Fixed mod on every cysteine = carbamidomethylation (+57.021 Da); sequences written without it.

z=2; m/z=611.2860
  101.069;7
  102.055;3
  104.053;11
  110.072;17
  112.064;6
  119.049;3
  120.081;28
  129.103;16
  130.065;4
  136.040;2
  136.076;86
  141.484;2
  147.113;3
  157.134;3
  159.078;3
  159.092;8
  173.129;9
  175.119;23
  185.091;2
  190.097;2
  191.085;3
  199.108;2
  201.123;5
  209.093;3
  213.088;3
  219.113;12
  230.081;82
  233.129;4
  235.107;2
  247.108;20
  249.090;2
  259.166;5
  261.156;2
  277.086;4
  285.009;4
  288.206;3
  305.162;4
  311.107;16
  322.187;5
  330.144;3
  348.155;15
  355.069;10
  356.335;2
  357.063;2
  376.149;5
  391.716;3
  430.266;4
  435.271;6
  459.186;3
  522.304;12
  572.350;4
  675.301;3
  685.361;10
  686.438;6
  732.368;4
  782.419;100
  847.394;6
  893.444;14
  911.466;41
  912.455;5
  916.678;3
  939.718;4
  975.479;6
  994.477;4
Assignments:
m/z 102.055: immonium E
m/z 104.053: immonium M
m/z 120.081: immonium F
m/z 136.076: immonium Y
m/z 173.129: int SI-CO
m/z 175.119: y1
m/z 201.123: int SI
m/z 247.108: b2-CH4SO
m/z 249.090: int M(+15.99)E-CO
m/z 277.086: int M(+15.99)E
m/z 305.162: y2-NH3
m/z 311.107: b2
m/z 322.187: y2
m/z 330.144: int PYS-H2O
m/z 348.155: int PYS
m/z 376.149: b3-CH4SO
m/z 391.716: y6(2+)
m/z 435.271: y3
m/z 522.304: y4
m/z 685.361: y5
m/z 782.419: y6
m/z 893.444: y7-H2O
m/z 911.466: y7
Top hit: YM(+15.99)EPYSIFR (very strong, 99%)
PTMs: oxidation on M2
Chemical formula: C57H80N12O16S
Mass error: +3.2 ppm
Explained intensity: 61%
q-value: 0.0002
Protein match: Lipoprotein signal peptidase (lspA, S5ZWK0)
Neutral mass: 1220.557 Da

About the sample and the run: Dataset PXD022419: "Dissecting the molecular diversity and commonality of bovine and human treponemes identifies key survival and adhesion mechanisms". Conditions of this sample: organism: Treponema pedis; material: cell pellet. enzyme=trypsin. Note that the instrument was Q Exactive.